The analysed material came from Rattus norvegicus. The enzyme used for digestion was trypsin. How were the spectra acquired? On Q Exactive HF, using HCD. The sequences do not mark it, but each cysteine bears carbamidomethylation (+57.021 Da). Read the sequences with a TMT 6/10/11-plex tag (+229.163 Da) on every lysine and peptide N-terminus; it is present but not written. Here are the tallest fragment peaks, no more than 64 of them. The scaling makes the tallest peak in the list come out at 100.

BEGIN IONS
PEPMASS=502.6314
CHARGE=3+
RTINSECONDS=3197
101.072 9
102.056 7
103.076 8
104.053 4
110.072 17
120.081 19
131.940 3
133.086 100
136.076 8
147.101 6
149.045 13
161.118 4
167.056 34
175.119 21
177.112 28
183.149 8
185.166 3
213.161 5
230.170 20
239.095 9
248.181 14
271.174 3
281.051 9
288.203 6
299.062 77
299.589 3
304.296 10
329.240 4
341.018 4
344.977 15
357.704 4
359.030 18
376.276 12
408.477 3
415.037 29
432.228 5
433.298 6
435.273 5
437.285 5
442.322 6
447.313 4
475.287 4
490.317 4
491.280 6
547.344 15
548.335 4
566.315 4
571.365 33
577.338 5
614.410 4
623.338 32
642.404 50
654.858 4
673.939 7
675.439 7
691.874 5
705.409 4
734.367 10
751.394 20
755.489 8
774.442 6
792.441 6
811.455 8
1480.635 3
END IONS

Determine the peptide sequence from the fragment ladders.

For precursor m/z 502.6314 and charge 3+: neutral mass 1504.872 Da.

The y ladder begins at 19.018 (water plus a proton) and is read from the C-terminus:
y1 175.119: +156.101 = R
y2 288.203: +113.084 = L/I
y3 435.273: +147.070 = F
y4 566.315: +131.042 = M
y5 623.338: +57.023 = G
y6 751.394: +128.056 = Q
From: last y ion; to: whole peptide (MH+); difference: 754.49 = an unassigned stretch

b ladder, read from the N-terminal end, beginning with a proton (1.007):
b1 329.240: +328.233 = V with the terminal +229.16
b2 442.322: +113.082 = L/I
b3 571.365: +129.043 = E
b4 642.404: +71.039 = A
b5 755.489: +113.085 = L/I

VIEALQGMFIR matches; calculated mass 1504.864 Da. Note that the steps do not separate L from I.

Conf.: very strong
Peak labels: 101.07 is immonium Q | 102.06 is immonium E | 104.05 is immonium M | 120.08 is immonium F | 175.12 is y1 | 230.17 is tag ion | 271.17 is y2-17 | 288.20 is y2 | 329.24 is b1 | 435.27 is y3 | 442.32 is b2 | 566.32 is y4 | 571.37 is b3 | 614.41 is a4 | 623.34 is y5 | 642.40 is b4 | 734.37 is y6-17 | 751.39 is y6 | 755.49 is b5